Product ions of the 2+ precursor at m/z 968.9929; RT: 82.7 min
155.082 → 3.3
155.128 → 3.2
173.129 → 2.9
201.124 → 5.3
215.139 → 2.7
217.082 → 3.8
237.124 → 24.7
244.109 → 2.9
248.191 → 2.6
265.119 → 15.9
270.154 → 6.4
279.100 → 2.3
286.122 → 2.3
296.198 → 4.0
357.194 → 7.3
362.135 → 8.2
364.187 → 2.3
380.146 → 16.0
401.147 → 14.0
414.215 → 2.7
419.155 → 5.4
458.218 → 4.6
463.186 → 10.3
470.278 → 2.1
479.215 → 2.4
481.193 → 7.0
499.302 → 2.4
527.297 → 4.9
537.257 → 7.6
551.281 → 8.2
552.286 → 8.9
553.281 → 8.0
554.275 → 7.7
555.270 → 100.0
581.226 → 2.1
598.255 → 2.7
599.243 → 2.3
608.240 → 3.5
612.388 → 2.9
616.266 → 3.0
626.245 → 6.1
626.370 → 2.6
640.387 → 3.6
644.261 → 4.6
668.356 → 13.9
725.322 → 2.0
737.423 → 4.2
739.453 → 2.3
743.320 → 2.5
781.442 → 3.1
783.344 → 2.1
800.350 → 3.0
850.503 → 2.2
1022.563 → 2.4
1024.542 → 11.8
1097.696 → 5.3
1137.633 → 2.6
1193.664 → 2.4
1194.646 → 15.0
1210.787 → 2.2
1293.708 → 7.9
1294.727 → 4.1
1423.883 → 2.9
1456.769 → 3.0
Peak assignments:
y1 +K(+8.01)	155.13
y2 +D	270.15
y4 +GM	458.22
y5 +P	555.27
y6 +I	668.36
y7 +L	781.44
y9 +GW	1024.54
y10 +I	1137.63
y11 +G	1194.65
y12 +V	1293.71
y13 +Y	1456.77
b2 +TY	265.12
b3 +D	380.15
b4 +T	481.19
b5 +Y	644.26
b6 +V	743.32
b7 +G	800.35
y5-H2O	537.26
b3-H2O	362.14
b4-H2O	463.19
b5-H2O	626.25
b6-H2O	725.32
a2	237.12
a5	616.27
int PG	155.08
int DT	217.08
int GW	244.11
int YD	279.10
int PGM	286.12
int IGW	357.19
int TYV	364.19
int GIGW	414.22
int IGWL	470.28
int DTYV	479.22
Peptide call: TYDTYVGIGWLIPGMDK(+8.01)
Match probability: 90%
Mods: a heavy SILAC label on K17
Elemental formula: C84[13C]6H133N17[15N]2O26S
Theoretical neutral mass: 1935.9532 Da
Precursor mass error: +9.3 ppm
Matched intensity: 71%
Bonds covered: 13 of 16
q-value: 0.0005
Protein: Peptidyl-prolyl cis-trans isomerase FKBP9 (FKBP9, O95302)
Location: 192-208
Protein's organism: Homo sapiens

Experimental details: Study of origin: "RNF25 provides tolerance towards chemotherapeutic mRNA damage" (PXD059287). Taxon: Homo sapiens. The peptides come from proteins digested with trypsin. Data were collected with HCD fragmentation on Q Exactive Plus.